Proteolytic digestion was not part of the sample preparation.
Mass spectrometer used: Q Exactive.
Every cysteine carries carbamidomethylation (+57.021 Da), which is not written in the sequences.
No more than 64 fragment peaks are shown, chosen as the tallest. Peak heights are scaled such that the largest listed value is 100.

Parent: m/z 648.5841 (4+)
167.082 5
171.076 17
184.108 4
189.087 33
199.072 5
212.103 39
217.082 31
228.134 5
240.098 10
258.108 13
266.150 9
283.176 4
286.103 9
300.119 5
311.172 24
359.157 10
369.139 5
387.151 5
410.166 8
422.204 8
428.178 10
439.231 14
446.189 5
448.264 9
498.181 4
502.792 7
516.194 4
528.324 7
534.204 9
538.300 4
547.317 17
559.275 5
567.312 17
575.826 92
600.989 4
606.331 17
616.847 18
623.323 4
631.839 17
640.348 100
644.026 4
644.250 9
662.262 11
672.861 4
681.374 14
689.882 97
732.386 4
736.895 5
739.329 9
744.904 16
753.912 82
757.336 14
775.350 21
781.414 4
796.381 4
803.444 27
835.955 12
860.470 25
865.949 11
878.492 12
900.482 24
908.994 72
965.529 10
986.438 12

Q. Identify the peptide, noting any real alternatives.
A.
  SESTEQLPNVQVEGPTPNRPRKQ: high

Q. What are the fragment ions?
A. {"y4": 528.32, "y7^2+ +PNR": 448.26, "y9^2+ +PT": 547.32, "y10^2+ +G": 575.83, "y11^2+ +E": 640.35, "y12^2+ +V": 689.88, "y13^2+ +Q": 753.91, "y14^2+ +V": 803.44, "y15^2+ +N": 860.47, "y16^2+ +P": 908.99, "y16^3+": 606.33, "y17^2+ +L": 965.53, "y17^3+": 644.03, "b2 +SE": 217.08, "b5 +STE": 534.20, "b6 +Q": 662.26, "b7 +L": 775.35, "b9 +PN": 986.44, "y7-17": 878.49, "y10-17^2+": 567.31, "y11-17^2+": 631.84, "y12-17^2+": 681.37, "y13-18^2+": 744.90, "y16-17^2+": 900.48, "b2-18": 199.07, "b3-18": 286.10, "b4-18": 387.15, "b5-18": 516.19, "b6-18": 644.25, "b7-18": 757.34, "a2": 189.09, "internal-PN-28": 184.11, "internal-PN": 212.10, "internal-VQ": 228.13, "internal-EQ-18": 240.10, "internal-EQ": 258.11, "internal-PNV": 311.17, "internal-TEQ": 359.16, "internal-PNVQ": 439.23, "internal-STEQ": 446.19, "internal-PNVQV": 538.30}

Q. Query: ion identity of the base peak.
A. That's y11^2+ at m/z 640.348, in other words the last 11 residues (EGPTPNRPRKQ), charge 2+.

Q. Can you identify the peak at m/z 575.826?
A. Peak at m/z 575.826, assigned y10^2+: the last 10 residues (GPTPNRPRKQ), charge 2+.

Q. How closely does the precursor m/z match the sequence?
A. A theoretical m/z of 648.5848 puts the error at -1.0 ppm.

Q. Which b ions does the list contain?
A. b2, b5, b6, b7 and b9.